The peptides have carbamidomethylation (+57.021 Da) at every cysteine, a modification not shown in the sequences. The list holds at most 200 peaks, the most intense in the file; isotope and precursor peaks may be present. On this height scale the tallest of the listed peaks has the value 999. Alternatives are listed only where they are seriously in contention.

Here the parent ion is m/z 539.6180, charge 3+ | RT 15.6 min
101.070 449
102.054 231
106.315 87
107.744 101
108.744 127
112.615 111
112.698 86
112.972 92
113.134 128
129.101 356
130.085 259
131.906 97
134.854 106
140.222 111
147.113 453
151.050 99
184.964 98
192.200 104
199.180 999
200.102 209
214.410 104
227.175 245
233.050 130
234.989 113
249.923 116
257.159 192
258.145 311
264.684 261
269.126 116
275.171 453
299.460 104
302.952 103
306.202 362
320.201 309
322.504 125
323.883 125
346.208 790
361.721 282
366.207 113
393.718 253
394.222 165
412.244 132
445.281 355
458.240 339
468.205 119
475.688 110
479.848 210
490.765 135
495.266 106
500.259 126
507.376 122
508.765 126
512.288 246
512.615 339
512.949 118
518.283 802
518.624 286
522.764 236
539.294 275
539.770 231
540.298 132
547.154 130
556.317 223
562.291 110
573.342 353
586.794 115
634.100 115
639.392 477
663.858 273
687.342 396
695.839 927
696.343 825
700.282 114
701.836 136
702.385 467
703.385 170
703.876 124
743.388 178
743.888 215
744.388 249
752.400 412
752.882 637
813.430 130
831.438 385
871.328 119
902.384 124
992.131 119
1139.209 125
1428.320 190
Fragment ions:
147.113 → y_1
275.171 → y_2
346.208 → y_3
445.281 → y_4
573.342 → y_5
702.385 → y_6
695.839 → y_11^2
227.175 → b_2
639.392 → b_5
320.201 → b_5^2
393.718 → b_6^2
458.240 → b_7^2
522.764 → b_8^2
586.794 → b_9^2
129.101 → y_1-H2O
130.085 → y_1-NH3
257.159 → y_2-H2O
258.145 → y_2-NH3
556.317 → y_5-NH3
743.388 → y_12-H2O^2
199.180 → a_2
518.283 → precursor-CH4SO^3
101.070 → imm(Q)
102.054 → imm(E)
394.222 → b_6^2+i
696.343 → y_11^2+i
703.385 → y_6+i
743.888 → y_12-H2O^2+i
744.388 → y_12-H2O^2+2i
Possible peptides: {"LIRQQM[+15.9949]EEQVAQK": "confident, 99%"}
Modified residues: oxidation on M6
Bond coverage: 9 of 12
Protein match: Switch-associated protein 70 (SWAP70, Q9UH65)
Position in protein: 396-408
Order taken from the database: R3-Q5

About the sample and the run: Species: Homo sapiens. Proteins were cut into peptides with trypsin. For these spectra the fragmentation method was HCD.